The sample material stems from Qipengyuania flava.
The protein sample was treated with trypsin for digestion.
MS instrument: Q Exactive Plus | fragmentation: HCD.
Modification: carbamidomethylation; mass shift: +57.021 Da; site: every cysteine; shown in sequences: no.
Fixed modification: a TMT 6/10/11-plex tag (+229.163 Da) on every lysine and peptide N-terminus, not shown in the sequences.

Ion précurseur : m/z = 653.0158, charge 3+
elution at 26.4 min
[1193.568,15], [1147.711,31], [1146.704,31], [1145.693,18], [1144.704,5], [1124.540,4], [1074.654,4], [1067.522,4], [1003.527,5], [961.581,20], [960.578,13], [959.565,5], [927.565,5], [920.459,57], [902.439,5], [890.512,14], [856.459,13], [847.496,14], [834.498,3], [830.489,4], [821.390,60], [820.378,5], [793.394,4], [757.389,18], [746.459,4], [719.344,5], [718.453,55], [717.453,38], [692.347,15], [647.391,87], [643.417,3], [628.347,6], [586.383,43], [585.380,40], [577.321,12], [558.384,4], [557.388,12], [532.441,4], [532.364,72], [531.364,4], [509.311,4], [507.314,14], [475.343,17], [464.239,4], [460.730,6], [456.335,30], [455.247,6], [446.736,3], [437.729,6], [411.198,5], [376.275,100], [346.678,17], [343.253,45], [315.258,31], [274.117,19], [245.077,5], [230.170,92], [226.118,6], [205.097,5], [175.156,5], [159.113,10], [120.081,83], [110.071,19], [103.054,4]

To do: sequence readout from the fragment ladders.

Precursor record: m/z 653.0158 | charge 3+ | neutral mass 1956.026 Da.

Series: y; read from: C-terminus; start: water plus a proton (19.018):
y1 376.275: +357.257 = K(+229.16)
y2 475.343: +99.068 = V
y3 532.364: +57.021 = G
y4 647.391: +115.027 = D
y5 746.459: +99.068 = V
y7 890.512: +144.053 = perhaps G + S (order unknown)
Subtracting the last y ion from MH+: 1066.52 = a gap, not read here

Reading the b ions from the N-terminus, with a proton (1.007) as the start:
b2 464.239: +463.232 = perhaps M(+15.99) + S, after taking off the terminal +229.16 (order unknown)
b3 577.321: +113.082 = L/I
b4 692.347: +115.026 = D
b5 821.390: +129.043 = E
b6 920.459: +99.069 = V
b7 1067.522: +147.063 = F
b8 1124.540: +57.018 = G

Across the two ladders, b 1124.540 to the complement of y 746.459: 87.04 = S

Reading, N- to C-terminus: [463.232 Da]LDEVFGSVDGVK (unresolved stretches are given as masses). Leu and Ile weigh the same, so both are written L.

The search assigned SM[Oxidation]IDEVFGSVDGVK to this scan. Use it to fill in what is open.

Gap 463.232 -> [TMT6plex]-SM[Oxidation] (463.230)
The peptide's calculated mass is 1956.028 Da.

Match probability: 99%
Labelled peaks: 376.275: y1 | 230.170: tag ion | 647.391: y4 | 120.081: immonium F | 532.364: y3 | 821.390: b5 | 920.459: b6 | 757.389: b5-CH4SO | 475.343: y2 | 1193.568: b9-H2O | 692.347: b4 | 890.512: y7 | 856.459: b6-CH4SO | 577.321: b3 | 628.347: b4-CH4SO | 245.077: internal DE | 902.439: b6-H2O | 205.097: internal FG | 1003.527: b7-CH4SO | 746.459: y5 | 464.239: b2 | 1124.540: b8 | 1067.522: b7 | 793.394: a5